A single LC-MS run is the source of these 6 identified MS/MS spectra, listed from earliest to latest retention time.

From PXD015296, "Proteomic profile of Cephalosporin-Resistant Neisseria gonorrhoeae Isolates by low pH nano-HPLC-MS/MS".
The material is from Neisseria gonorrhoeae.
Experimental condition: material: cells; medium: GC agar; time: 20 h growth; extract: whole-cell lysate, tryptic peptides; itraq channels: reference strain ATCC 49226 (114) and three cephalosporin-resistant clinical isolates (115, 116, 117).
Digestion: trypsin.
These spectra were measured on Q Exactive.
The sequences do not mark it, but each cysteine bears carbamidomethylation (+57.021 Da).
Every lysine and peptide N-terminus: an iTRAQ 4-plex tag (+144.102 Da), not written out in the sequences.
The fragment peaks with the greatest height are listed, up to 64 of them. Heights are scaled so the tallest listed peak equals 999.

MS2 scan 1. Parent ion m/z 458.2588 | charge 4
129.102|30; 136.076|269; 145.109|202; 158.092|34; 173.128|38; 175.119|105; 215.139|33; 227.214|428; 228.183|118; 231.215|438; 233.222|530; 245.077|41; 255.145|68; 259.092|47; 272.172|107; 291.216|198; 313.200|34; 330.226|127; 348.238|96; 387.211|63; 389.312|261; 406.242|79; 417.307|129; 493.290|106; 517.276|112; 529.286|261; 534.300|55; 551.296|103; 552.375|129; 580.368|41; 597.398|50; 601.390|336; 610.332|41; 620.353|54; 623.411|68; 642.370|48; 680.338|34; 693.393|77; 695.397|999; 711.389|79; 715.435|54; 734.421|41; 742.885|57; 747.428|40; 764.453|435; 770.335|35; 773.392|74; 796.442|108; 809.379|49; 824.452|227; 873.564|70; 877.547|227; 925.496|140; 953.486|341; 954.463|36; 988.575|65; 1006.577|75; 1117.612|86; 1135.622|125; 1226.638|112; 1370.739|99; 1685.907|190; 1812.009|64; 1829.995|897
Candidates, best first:
  KYDEELYGKPR 0.99
Mods: only the fixed ones
Bond coverage: 9 of 10
Marked peaks:
129.102|30 (?); 136.076|269 (imm(Y)); 145.109|202 (cleaved tag); 158.092|34 (y1-NH3); 173.128|38 (?); 175.119|105 (y1); 215.139|33 (?); 227.214|428 (?); 228.183|118 (?); 231.215|438 (?); 233.222|530 (?); 245.077|41 (int DE); 255.145|68 (y2-NH3); 259.092|47 (int EE); 272.172|107 (y2); 291.216|198 (?); 313.200|34 (?); 330.226|127 (int GK); 348.238|96 (?); 387.211|63 (?); 389.312|261 (a1); 406.242|79 (?); 417.307|129 (b1); 493.290|106 (int YGK); 517.276|112 (?); 529.286|261 (?); 534.300|55 (?); 551.296|103 (?); 552.375|129 (a2); 580.368|41 (b2); 597.398|50 (?); 601.390|336 (y4); 610.332|41 (?); 620.353|54 (?); 623.411|68 (?); 642.370|48 (?); 680.338|34 (?); 693.393|77 (?); 695.397|999 (b3); 711.389|79 (?); 715.435|54 (?); 734.421|41 (?); 742.885|57 (?); 747.428|40 (y5-NH3); 764.453|435 (y5); 770.335|35 (?); 773.392|74 (?); 796.442|108 (?); 809.379|49 (?); 824.452|227 (?); 873.564|70 (?); 877.547|227 (?); 925.496|140 (?); 953.486|341 (b5); 954.463|36 (?); 988.575|65 (y7-H2O); 1006.577|75 (y7); 1117.612|86 (y8-H2O); 1135.622|125 (y8); 1226.638|112 (?); 1370.739|99 (?); 1685.907|190 (?); 1812.009|64 (?); 1829.995|897 (?)

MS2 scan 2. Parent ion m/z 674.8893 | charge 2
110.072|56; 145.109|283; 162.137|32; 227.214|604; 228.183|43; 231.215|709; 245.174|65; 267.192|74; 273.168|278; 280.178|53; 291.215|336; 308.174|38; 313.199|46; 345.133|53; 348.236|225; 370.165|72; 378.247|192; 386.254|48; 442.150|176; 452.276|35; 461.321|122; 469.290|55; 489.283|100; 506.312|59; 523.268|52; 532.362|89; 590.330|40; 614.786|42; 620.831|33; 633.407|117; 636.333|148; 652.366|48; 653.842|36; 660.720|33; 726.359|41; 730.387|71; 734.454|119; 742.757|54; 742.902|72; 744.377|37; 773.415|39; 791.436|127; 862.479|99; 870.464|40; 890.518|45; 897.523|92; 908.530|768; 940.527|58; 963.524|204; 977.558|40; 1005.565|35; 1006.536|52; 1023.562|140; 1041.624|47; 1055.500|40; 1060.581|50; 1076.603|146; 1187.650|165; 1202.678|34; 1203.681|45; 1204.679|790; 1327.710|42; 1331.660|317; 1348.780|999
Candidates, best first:
  QITADGLQSK 0.99
Mods: only the fixed ones
Bond coverage: 8 of 9
Marked peaks:
110.072|56 (?); 145.109|283 (cleaved tag); 162.137|32 (?); 227.214|604 (?); 228.183|43 (?); 231.215|709 (?); 245.174|65 (a1); 267.192|74 (?); 273.168|278 (b1); 280.178|53 (?); 291.215|336 (y1); 308.174|38 (?); 313.199|46 (?); 345.133|53 (?); 348.236|225 (?); 370.165|72 (?); 378.247|192 (y2); 386.254|48 (b2); 442.150|176 (?); 452.276|35 (?); 461.321|122 (?); 469.290|55 (b3-H2O); 489.283|100 (y3-NH3); 506.312|59 (y3); 523.268|52 (?); 532.362|89 (?); 590.330|40 (?); 614.786|42 (?); 620.831|33 (?); 633.407|117 (?); 636.333|148 (?); 652.366|48 (?); 653.842|36 (?); 660.720|33 (?); 726.359|41 (?); 730.387|71 (b6); 734.454|119 (?); 742.757|54 (?); 742.902|72 (?); 744.377|37 (?); 773.415|39 (y6-H2O); 791.436|127 (y6); 862.479|99 (y7); 870.464|40 (?); 890.518|45 (?); 897.523|92 (?); 908.530|768 (?); 940.527|58 (?); 963.524|204 (y8); 977.558|40 (?); 1005.565|35 (?); 1006.536|52 (?); 1023.562|140 (?); 1041.624|47 (?); 1055.500|40 (?); 1060.581|50 (?); 1076.603|146 (y9); 1187.650|165 (?); 1202.678|34 (?); 1203.681|45 (?); 1204.679|790 (?); 1327.710|42 (?); 1331.660|317 (?); 1348.780|999 (?)

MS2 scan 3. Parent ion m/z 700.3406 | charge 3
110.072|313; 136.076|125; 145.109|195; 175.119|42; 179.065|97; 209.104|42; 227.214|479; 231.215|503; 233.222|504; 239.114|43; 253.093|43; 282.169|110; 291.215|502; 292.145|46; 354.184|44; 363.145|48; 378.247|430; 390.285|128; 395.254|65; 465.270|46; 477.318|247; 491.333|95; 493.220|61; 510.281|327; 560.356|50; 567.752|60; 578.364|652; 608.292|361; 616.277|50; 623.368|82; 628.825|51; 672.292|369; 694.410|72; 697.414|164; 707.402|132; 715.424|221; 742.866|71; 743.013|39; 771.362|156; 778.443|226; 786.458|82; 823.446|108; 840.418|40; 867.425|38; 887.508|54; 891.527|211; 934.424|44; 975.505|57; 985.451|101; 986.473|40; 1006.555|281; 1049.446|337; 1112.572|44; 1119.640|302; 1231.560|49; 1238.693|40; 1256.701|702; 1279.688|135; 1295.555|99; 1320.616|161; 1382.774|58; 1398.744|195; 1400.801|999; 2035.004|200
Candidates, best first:
  M(ox)QHDVYDYTAHTVSK 0.99
Mods: oxidation on M1
Bond coverage: 13 of 14
Marked peaks:
110.072|313 (imm(H)); 136.076|125 (imm(Y)); 145.109|195 (cleaved tag); 175.119|42 (?); 179.065|97 (?); 209.104|42 (?); 227.214|479 (?); 231.215|503 (?); 233.222|504 (?); 239.114|43 (?); 253.093|43 (?); 282.169|110 (?); 291.215|502 (y1); 292.145|46 (b1); 354.184|44 (?); 363.145|48 (?); 378.247|430 (y2); 390.285|128 (?); 395.254|65 (?); 465.270|46 (?); 477.318|247 (y3); 491.333|95 (?); 493.220|61 (?); 510.281|327 (?); 560.356|50 (y4-H2O); 567.752|60 (?); 578.364|652 (y4); 608.292|361 (b4-CH4SO); 616.277|50 (?); 623.368|82 (?); 628.825|51 (?); 672.292|369 (b4); 694.410|72 (?); 697.414|164 (y5-H2O); 707.402|132 (?); 715.424|221 (y5); 742.866|71 (?); 743.013|39 (?); 771.362|156 (b5); 778.443|226 (?); 786.458|82 (y6); 823.446|108 (?); 840.418|40 (y13++); 867.425|38 (?); 887.508|54 (y7); 891.527|211 (?); 934.424|44 (b6); 975.505|57 (?); 985.451|101 (b7-CH4SO); 986.473|40 (?); 1006.555|281 (?); 1049.446|337 (b7); 1112.572|44 (?); 1119.640|302 (?); 1231.560|49 (?); 1238.693|40 (?); 1256.701|702 (?); 1279.688|135 (?); 1295.555|99 (b9-H2O); 1320.616|161 (?); 1382.774|58 (?); 1398.744|195 (?); 1400.801|999 (?); 2035.004|200 (?)
Further peaks fit a co-eluting peptide: HLDLAESTVK (2+), giving y2 390.285, b2 395.254, y3 491.333, b3 510.281, b4 623.368, y5 707.402, y6 778.443, b6 823.446, y7 891.527, y8 1006.555, y9 1119.640

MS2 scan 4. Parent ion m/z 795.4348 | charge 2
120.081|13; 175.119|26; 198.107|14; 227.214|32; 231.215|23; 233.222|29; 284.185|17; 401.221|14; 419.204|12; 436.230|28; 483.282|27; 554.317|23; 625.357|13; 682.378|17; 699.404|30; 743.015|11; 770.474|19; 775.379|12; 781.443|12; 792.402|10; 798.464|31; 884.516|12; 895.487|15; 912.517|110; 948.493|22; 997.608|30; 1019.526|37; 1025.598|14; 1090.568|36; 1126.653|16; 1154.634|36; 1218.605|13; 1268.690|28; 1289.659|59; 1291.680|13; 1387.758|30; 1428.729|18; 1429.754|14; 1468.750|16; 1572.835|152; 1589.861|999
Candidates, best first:
  RAQAAGVNLENFR 0.99
Mods: only the fixed ones
Bond coverage: 12 of 12
Marked peaks:
120.081|13 (imm(F)); 175.119|26 (y1); 198.107|14 (?); 227.214|32 (?); 231.215|23 (?); 233.222|29 (?); 284.185|17 (?); 401.221|14 (?); 419.204|12 (y3-NH3); 436.230|28 (y3); 483.282|27 (b3-NH3); 554.317|23 (b4-NH3); 625.357|13 (b5-NH3); 682.378|17 (b6-NH3); 699.404|30 (b6); 743.015|11 (?); 770.474|19 (a7); 775.379|12 (y6-NH3); 781.443|12 (b7-NH3); 792.402|10 (y6); 798.464|31 (b7); 884.516|12 (a8); 895.487|15 (b8-NH3); 912.517|110 (b8); 948.493|22 (y8); 997.608|30 (a9); 1019.526|37 (y9); 1025.598|14 (b9); 1090.568|36 (y10); 1126.653|16 (?); 1154.634|36 (b10); 1218.605|13 (y11); 1268.690|28 (b11); 1289.659|59 (y12); 1291.680|13 (?); 1387.758|30 (?); 1428.729|18 (?); 1429.754|14 (?); 1468.750|16 (?); 1572.835|152 (?); 1589.861|999 (precursor)

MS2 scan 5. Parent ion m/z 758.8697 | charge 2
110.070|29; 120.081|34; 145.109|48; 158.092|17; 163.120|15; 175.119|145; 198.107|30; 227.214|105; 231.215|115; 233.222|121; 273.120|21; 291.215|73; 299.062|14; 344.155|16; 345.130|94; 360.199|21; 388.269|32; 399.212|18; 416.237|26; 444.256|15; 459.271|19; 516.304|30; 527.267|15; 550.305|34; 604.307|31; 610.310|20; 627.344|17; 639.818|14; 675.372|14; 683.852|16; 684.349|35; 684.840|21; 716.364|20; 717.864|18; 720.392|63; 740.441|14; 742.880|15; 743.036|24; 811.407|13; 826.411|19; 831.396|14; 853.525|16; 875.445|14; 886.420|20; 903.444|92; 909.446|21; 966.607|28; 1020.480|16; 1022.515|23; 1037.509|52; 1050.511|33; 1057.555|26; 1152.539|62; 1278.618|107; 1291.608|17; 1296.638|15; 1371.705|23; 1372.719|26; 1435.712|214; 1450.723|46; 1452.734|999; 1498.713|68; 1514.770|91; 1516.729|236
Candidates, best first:
  RDQM(ox)FEFLDR 0.90
Mods: oxidation on M4
Bond coverage: 4 of 9
Marked peaks:
110.070|29 (?); 120.081|34 (imm(F)); 145.109|48 (cleaved tag); 158.092|17 (y1-NH3); 163.120|15 (?); 175.119|145 (y1); 198.107|30 (?); 227.214|105 (?); 231.215|115 (?); 233.222|121 (?); 273.120|21 (y2-NH3); 291.215|73 (?); 299.062|14 (?); 344.155|16 (?); 345.130|94 (?); 360.199|21 (?); 388.269|32 (?); 399.212|18 (b2-NH3); 416.237|26 (b2); 444.256|15 (?); 459.271|19 (?); 516.304|30 (a3); 527.267|15 (b3-NH3); 550.305|34 (y4); 604.307|31 (?); 610.310|20 (?); 627.344|17 (?); 639.818|14 (?); 675.372|14 (?); 683.852|16 (?); 684.349|35 (?); 684.840|21 (?); 716.364|20 (?); 717.864|18 (?); 720.392|63 (?); 740.441|14 (?); 742.880|15 (?); 743.036|24 (?); 811.407|13 (?); 826.411|19 (y6); 831.396|14 (?); 853.525|16 (?); 875.445|14 (?); 886.420|20 (?); 903.444|92 (b6-CH4SO); 909.446|21 (y7-CH4SO); 966.607|28 (?); 1020.480|16 (?); 1022.515|23 (?); 1037.509|52 (y8-CH4SO); 1050.511|33 (b7-CH4SO); 1057.555|26 (?); 1152.539|62 (y9-CH4SO); 1278.618|107 (b9-CH4SO); 1291.608|17 (?); 1296.638|15 (?); 1371.705|23 (?); 1372.719|26 (?); 1435.712|214 (?); 1450.723|46 (?); 1452.734|999 (?); 1498.713|68 (?); 1514.770|91 (?); 1516.729|236 (precursor)

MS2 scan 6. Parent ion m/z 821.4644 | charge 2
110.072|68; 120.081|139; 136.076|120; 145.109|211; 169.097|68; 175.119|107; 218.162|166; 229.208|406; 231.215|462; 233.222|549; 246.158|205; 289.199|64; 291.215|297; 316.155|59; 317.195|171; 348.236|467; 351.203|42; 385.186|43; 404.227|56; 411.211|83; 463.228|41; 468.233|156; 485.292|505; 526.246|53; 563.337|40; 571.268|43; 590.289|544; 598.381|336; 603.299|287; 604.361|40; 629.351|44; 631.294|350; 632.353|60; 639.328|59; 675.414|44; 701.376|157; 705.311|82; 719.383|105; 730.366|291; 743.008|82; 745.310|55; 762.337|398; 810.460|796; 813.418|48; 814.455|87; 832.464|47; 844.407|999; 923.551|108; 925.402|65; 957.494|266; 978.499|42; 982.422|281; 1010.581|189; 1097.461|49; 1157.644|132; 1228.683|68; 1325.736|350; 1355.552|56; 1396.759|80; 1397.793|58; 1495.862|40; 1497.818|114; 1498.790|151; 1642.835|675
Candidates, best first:
  TAPAFSLPDLHGK 0.99
Mods: only the fixed ones
Bond coverage: 10 of 12
Marked peaks:
110.072|68 (imm(H)); 120.081|139 (imm(F)); 136.076|120 (?); 145.109|211 (cleaved tag); 169.097|68 (?); 175.119|107 (?); 218.162|166 (a1); 229.208|406 (?); 231.215|462 (?); 233.222|549 (?); 246.158|205 (b1); 289.199|64 (a2); 291.215|297 (y1); 316.155|59 (?); 317.195|171 (b2); 348.236|467 (y2); 351.203|42 (?); 385.186|43 (?); 404.227|56 (?); 411.211|83 (?); 463.228|41 (int PDLH); 468.233|156 (?); 485.292|505 (?); 526.246|53 (?); 563.337|40 (?); 571.268|43 (?); 590.289|544 (?); 598.381|336 (y4); 603.299|287 (?); 604.361|40 (a5); 629.351|44 (?); 631.294|350 (?); 632.353|60 (b5); 639.328|59 (?); 675.414|44 (?); 701.376|157 (b6-H2O); 705.311|82 (?); 719.383|105 (b6); 730.366|291 (?); 743.008|82 (?); 745.310|55 (?); 762.337|398 (?); 810.460|796 (y6); 813.418|48 (?); 814.455|87 (b7-H2O); 832.464|47 (b7); 844.407|999 (?); 923.551|108 (y7); 925.402|65 (?); 957.494|266 (?); 978.499|42 (?); 982.422|281 (?); 1010.581|189 (y8); 1097.461|49 (?); 1157.644|132 (b10); 1228.683|68 (y10); 1325.736|350 (y11); 1355.552|56 (?); 1396.759|80 (?); 1397.793|58 (?); 1495.862|40 (?); 1497.818|114 (?); 1498.790|151 (?); 1642.835|675 (?)